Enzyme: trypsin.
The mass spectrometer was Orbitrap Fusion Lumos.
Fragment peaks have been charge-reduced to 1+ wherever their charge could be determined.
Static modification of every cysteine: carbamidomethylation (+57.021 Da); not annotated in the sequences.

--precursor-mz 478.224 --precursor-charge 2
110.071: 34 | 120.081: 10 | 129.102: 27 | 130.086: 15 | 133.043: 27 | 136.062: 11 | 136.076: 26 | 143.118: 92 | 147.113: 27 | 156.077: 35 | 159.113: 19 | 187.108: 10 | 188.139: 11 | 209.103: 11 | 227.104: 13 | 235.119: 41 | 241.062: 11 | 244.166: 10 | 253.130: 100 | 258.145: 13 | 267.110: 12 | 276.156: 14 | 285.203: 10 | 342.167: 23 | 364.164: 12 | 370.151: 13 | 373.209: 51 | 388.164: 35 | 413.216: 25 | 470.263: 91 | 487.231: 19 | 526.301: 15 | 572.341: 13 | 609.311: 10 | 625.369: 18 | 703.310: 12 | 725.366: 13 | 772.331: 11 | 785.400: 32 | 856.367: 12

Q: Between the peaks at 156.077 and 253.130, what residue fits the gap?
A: Observed 97.053, residue mass 97.053, matched to proline (P).

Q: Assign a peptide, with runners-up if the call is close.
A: VSCNLEPH
Confidence: 90%

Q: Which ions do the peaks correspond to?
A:
ion	m/z
y2+	253.13
y2-H2O+	235.12
int CNL	388.16
y1+	156.08
Imm-H	110.07
Imm-C(cam)	133.04
a2+	159.11
b6+	703.31
y3-H2O+	364.16
y7+	856.37
b2+	187.11